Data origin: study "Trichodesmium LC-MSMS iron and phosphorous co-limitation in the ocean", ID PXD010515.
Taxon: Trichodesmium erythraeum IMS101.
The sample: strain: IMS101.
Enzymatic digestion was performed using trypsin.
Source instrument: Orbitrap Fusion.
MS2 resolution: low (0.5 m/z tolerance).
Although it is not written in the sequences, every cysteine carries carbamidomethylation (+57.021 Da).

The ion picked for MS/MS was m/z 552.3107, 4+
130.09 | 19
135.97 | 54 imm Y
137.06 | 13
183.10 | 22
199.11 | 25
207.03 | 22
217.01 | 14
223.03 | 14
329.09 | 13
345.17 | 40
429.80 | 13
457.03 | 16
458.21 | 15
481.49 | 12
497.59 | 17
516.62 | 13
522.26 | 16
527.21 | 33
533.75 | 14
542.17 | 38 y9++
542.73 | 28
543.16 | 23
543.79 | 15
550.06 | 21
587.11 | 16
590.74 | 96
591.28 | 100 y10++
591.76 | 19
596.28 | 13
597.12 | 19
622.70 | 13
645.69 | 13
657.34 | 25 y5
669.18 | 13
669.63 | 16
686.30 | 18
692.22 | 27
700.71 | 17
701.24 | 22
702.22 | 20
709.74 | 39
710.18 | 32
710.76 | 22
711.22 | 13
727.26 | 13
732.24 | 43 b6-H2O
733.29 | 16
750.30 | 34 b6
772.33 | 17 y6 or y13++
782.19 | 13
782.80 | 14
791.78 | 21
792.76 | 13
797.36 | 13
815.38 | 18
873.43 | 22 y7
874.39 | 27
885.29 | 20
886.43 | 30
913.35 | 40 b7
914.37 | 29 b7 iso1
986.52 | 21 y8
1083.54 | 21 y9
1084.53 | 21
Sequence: RYETLSYLPPLTDLQIRK (confident)
Mods: none
Chemical formula: C101H164N26O29
Monoisotopic mass: 2205.2158 Da
Precursor mass error: -0.9 ppm
Protein's organism: Trichodesmium erythraeum